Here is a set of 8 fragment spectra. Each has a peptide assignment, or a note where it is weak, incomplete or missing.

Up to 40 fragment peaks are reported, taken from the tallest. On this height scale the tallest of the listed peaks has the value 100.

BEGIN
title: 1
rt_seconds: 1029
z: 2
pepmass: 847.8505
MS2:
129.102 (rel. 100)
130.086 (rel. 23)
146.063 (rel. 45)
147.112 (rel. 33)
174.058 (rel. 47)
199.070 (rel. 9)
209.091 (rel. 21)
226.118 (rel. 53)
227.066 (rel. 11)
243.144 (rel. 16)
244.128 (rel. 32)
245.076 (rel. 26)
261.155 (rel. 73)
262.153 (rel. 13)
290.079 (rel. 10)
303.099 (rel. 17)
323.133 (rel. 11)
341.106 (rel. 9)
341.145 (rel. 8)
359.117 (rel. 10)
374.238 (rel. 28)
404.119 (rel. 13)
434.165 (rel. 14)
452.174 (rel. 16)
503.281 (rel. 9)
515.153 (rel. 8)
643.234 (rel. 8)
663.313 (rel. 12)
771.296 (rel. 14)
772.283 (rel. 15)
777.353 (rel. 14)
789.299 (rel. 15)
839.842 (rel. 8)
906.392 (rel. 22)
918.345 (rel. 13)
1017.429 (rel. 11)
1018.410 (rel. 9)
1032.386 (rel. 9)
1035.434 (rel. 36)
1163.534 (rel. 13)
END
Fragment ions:
147.11,y1+
261.16,y2+
374.24,y3+
503.28,y4+
663.31,y5+
777.35,y6+
906.39,y7+
1035.43,y8+
1163.53,y9+
174.06,b1+
303.10,b2+
789.30,b6+
918.35,b7+
1032.39,b8+
129.10,y1-H2O+
130.09,y1-NH3+
243.14,y2-H2O+
244.13,y2-NH3+
1017.43,y8-H2O+
1018.41,y8-NH3+
643.23,b5-NH3+
771.30,b6-H2O+
772.28,b6-NH3+
146.06,a1+
227.07,int. ED-H2O
245.08,int. ED
290.08,int. C[Carbamidomethyl]E
341.11,int. EDN-H2O
359.12,int. EDN
404.12,int. ENC[Carbamidomethyl]
Proposed peptide: [Acetyl]-MEDNKEENC[Carbamidomethyl]ELNK (confidence 0.99)
Mods: acetylation on the N-terminus and carbamidomethylation on C9; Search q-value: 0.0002; Protein: 26S proteasome regulatory subunit RPN7, putative (PF3D7_1129200, Q8II71); Order not fixed by the main ion series: D3-N4

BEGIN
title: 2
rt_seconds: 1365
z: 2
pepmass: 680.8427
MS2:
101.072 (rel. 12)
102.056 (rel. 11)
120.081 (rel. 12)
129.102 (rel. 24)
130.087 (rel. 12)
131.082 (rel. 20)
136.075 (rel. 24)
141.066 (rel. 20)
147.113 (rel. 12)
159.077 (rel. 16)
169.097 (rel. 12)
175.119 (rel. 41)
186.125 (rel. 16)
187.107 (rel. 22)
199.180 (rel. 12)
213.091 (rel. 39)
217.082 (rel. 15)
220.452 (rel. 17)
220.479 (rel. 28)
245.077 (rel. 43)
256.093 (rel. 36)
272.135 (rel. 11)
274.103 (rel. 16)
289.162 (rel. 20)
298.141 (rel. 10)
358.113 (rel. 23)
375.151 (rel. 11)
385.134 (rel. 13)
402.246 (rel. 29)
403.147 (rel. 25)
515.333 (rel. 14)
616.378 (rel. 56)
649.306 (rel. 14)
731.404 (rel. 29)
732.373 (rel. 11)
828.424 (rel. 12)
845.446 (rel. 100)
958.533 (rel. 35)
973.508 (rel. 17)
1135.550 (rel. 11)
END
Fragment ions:
175.12,y1+
289.16,y2+
402.25,y3+
515.33,y4+
616.38,y5+
731.40,y6+
845.45,y7+
958.53,y8+
159.08,b2+
274.10,b3+
403.15,b4+
272.14,y2-NH3+
828.42,y7-NH3+
141.07,b2-H2O+
256.09,b3-H2O+
385.13,b4-H2O+
131.08,a2+
375.15,a4+
217.08,int. TD
245.08,int. DE
102.06,imm. E
Proposed peptide: GTDEINDTIINR (confidence 0.99)
Mods: none; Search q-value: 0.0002; Protein: Conserved oligomeric Golgi complex subunit 3, putative (PF3D7_1335700, Q8IDX3); Order not fixed by the main ion series: G1-T2

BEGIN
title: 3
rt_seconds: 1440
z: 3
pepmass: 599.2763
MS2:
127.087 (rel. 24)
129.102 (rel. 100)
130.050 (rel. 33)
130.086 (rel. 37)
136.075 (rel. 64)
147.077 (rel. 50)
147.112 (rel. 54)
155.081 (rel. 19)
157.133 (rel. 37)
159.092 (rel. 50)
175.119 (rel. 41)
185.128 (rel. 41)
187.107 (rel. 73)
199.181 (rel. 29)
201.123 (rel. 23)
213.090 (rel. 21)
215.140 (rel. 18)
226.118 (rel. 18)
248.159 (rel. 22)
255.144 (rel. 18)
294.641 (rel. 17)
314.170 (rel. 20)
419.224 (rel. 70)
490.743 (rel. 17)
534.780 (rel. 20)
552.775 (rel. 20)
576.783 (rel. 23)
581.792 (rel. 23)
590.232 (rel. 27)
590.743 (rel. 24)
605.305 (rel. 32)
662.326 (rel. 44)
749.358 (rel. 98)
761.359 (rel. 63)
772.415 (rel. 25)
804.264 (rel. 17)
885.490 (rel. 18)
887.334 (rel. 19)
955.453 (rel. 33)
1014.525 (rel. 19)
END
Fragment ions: none made
Proposed peptide: no reliable match

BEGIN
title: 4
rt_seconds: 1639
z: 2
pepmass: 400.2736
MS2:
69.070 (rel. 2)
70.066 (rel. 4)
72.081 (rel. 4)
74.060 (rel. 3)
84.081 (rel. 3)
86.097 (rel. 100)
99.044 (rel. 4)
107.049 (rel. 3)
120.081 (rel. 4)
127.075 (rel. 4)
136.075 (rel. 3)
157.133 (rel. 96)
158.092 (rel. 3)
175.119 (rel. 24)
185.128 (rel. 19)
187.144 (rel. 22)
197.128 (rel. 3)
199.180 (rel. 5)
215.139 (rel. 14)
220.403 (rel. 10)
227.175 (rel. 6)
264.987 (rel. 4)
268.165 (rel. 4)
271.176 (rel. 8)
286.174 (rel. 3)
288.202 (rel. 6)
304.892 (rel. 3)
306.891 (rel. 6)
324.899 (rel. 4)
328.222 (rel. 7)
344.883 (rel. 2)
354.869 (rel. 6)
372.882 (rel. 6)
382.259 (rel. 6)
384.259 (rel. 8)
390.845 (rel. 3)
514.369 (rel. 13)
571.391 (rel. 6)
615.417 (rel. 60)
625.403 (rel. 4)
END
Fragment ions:
175.12,y1+
288.20,y2+
514.37,y4+
615.42,y5+
185.13,b2+
286.17,b3+
158.09,y1-NH3+
271.18,y2-NH3+
384.26,y3-NH3+
268.17,b3-H2O+
157.13,a2+
187.14,int. IT-CO
197.13,int. IT-H2O
199.18,int. IL-CO
215.14,int. IT
227.18,int. IL
328.22,int. ITI
74.06,imm. T
86.10,imm. L/I
Proposed peptide: AITILLR (confidence 0.45)

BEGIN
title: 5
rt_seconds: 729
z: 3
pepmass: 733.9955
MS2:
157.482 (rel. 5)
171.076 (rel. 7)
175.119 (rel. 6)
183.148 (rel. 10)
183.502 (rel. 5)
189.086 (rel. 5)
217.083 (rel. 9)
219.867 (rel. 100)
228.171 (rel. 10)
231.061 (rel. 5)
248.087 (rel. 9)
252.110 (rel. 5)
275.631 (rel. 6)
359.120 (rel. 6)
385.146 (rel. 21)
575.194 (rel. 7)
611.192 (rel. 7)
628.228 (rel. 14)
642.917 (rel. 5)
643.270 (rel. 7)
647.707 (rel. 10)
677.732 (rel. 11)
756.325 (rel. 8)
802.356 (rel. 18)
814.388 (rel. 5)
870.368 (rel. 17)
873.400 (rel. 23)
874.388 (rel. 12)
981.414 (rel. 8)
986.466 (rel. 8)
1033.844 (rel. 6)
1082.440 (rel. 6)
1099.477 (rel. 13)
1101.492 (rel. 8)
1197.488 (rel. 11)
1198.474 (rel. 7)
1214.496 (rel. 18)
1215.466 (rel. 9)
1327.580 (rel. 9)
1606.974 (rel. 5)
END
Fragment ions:
248.09,y2+
385.15,y3+
628.23,y5+
756.33,y6+
870.37,y7+
1099.48,y9+
1214.50,y10+
1327.58,y11+
228.17,b2+
802.36,b7+
873.40,b8+
986.47,b9+
1101.49,b10+
231.06,y2-NH3+
981.41,y8-NH3+
1082.44,y9-NH3+
1197.49,y10-NH3+
189.09,int. TD-CO
217.08,int. TD
252.11,int. HN
359.12,int. DEN
Proposed peptide: KVTDENDAIDTQNKNEHND (confidence 0.99)
Mods: none; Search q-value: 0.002; Order not fixed by the main ion series: K1-V2, T3-D7, T11-Q12, N15-E16, N18-D19

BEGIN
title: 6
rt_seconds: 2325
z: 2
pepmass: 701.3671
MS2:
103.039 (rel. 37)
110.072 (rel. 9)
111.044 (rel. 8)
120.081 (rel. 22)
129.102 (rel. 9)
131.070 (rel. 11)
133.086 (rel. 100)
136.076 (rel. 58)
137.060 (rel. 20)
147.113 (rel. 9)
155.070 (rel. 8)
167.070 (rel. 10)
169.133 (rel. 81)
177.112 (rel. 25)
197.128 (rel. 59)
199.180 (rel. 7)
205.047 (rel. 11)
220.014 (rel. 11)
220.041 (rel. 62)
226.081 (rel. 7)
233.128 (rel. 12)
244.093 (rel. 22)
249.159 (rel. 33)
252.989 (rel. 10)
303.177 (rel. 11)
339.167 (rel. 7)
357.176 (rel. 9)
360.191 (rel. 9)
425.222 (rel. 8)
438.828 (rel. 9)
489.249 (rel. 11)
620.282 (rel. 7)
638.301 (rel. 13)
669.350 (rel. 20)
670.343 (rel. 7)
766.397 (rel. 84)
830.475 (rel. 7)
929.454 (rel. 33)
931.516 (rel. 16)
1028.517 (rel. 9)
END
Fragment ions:
147.11,y1+
425.22,y3+
669.35,y5+
766.40,y6+
929.45,y7+
1028.52,y8+
129.10,y1-H2O+
249.16,a2+
360.19,int. PVY
489.25,int. PPFF
120.08,imm. F
136.08,imm. Y
Proposed peptide: YIPVYPPFFMK (confidence 0.95)
Mods: none; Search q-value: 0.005; Protein: serine--tRNA ligase (PF3D7_0717700, Q8IBS3); Order not fixed by the main ion series: Y1-P3, P7-F8, F9-M10

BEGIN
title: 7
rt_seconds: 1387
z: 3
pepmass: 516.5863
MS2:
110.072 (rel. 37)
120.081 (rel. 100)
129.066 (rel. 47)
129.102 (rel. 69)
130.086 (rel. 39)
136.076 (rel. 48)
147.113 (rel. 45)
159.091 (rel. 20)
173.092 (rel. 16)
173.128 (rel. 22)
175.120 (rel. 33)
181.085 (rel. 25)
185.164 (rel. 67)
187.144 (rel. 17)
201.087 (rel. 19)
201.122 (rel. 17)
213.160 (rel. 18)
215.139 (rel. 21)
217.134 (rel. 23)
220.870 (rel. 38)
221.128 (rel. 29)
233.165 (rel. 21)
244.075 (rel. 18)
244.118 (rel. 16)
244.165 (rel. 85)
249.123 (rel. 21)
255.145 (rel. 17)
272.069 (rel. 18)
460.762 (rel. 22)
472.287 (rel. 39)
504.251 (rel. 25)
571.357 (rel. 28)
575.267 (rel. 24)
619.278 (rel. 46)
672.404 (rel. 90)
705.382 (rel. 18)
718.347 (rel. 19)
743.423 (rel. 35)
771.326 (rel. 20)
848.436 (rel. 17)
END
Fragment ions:
147.11,y1+
575.27,y9++
213.16,b2+
129.10,y1-H2O+
130.09,y1-NH3+
185.16,a2+
110.07,imm. H
120.08,imm. F
136.08,imm. Y
Proposed peptide: LVADPFTDHYQNK (confidence 0.50)

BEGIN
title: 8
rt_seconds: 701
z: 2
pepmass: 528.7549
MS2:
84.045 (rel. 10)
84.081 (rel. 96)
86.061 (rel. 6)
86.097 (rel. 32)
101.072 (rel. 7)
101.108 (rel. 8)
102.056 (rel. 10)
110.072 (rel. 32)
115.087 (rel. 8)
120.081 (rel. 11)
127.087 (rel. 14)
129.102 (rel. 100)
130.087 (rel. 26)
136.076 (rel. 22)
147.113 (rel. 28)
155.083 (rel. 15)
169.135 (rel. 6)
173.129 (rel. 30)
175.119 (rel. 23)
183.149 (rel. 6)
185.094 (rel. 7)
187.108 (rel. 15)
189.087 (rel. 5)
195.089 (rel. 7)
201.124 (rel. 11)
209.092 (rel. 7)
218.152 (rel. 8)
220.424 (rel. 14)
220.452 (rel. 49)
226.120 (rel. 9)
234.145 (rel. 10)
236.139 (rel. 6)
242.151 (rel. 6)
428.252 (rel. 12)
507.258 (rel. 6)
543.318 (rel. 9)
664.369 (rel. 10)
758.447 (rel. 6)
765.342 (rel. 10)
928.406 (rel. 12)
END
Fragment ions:
147.11,y1+
234.15,y2+
507.26,y4+
765.34,y6+
928.41,y7+
129.10,y1-H2O+
130.09,y1-NH3+
101.11,a1+
84.05,imm. E-H2O
84.08,imm. K-NH3
86.10,imm. L/I
102.06,imm. E
136.08,imm. Y
Proposed peptide: KYEEC[Carbamidomethyl]LSK (confidence 0.90)
Mods: carbamidomethylation on C5; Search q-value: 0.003; Protein: Signal recognition particle subunit SRP68 (PF3D7_0621900, C6KT56); Order not fixed by the main ion series: C5-L6

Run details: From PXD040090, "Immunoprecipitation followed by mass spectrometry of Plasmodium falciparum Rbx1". This sample is of Plasmodium falciparum 3D7 origin. Conditions of this sample: genotype: episomal PfRbx1-myc expression; treatment: Myc-Trap immunoprecipitation; extract: anti-Myc immunoprecipitate eluate. Proteins were cut into peptides with trypsin. Fragmentation was carried out by HCD, with Q Exactive HF as the instrument.